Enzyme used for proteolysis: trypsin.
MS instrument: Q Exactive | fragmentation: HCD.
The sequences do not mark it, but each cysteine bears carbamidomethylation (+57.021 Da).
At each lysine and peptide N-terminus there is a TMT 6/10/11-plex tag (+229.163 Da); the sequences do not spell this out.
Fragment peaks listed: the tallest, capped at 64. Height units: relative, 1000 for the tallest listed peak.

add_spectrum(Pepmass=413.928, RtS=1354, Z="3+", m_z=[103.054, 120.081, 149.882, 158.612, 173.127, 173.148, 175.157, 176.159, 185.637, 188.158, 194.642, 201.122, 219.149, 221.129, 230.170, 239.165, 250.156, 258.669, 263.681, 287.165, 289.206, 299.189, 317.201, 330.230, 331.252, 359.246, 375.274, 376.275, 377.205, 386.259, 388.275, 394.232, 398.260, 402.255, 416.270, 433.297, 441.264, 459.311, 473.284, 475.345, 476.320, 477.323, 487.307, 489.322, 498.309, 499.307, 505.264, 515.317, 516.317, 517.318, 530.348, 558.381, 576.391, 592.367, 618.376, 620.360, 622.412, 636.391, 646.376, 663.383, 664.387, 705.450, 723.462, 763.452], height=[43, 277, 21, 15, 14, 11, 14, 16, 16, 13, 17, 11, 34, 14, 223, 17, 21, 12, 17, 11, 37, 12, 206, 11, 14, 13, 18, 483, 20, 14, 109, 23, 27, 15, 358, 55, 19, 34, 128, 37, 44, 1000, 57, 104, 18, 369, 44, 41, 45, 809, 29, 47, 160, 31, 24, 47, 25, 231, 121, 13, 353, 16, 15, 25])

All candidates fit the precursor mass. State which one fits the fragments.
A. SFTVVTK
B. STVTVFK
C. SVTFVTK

C
The matched b and y ions number 7 for A, 6 for B and 10 for C.

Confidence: very high
Peaks accounted for:
120.081 imm F
173.127 internal-VT-CO
201.122 internal-VT
230.170 tag ion
239.165 y_2²⁺
289.206 a_1
317.201 b_1
359.246 y_1-NH3
376.275 y_1
388.275 a_2
398.260 b_2-H2O
416.270 b_2
459.311 y_2-H2O
477.323 y_2
489.322 a_3
499.307 b_3-H2O
517.318 b_3
558.381 y_3-H2O
576.391 y_3
636.391 a_4
646.376 b_4-H2O
664.387 b_4
705.450 y_4-H2O
723.462 y_4
763.452 b_5